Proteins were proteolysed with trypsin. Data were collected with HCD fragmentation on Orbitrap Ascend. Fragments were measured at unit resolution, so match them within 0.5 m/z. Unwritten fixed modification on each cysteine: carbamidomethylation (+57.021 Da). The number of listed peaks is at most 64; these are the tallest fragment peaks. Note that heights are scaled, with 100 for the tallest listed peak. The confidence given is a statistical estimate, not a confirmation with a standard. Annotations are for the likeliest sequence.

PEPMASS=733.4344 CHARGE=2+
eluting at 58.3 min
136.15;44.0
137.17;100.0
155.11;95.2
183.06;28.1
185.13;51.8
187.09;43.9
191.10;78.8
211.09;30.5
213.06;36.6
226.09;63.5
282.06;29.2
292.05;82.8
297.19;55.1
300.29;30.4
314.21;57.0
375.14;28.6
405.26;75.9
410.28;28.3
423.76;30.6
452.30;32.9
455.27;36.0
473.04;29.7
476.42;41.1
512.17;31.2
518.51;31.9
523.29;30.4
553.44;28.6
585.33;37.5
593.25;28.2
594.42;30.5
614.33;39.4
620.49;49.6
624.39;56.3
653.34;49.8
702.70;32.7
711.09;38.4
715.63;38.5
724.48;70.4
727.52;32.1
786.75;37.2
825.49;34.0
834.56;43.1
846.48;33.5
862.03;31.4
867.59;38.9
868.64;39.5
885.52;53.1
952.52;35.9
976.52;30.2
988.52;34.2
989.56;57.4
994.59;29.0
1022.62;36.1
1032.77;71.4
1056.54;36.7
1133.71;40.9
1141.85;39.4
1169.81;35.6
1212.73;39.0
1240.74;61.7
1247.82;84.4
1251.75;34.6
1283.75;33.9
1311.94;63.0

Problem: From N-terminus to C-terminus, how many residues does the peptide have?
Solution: It contains 13 residues.

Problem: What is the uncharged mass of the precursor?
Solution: A neutral mass of 1464.854 Da follows from (m/z − 1.00728) × 2.

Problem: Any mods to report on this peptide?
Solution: Yes, modified as follows: a heavy SILAC label on R7 and a heavy SILAC label on K13.

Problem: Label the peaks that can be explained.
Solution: 137.17 [y1-H2O], 155.11 [y1], 191.10 [a2], 226.09 [y2], 297.19 [y3], 410.28 [y4], 523.29 [y5], 553.44 [a5], 620.49 [y6], 624.39 [y11++], 724.48 [p-H2O++], 786.75 [y7], 846.48 [b7], 885.52 [y8], 1032.77 [y9], 1056.54 [b9], 1240.74 [b11], 1247.82 [y11]

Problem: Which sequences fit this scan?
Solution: AFSQFVR[Label:13C(6)15N(4)]PLIAAK[Label:13C(6)15N(2)] 99%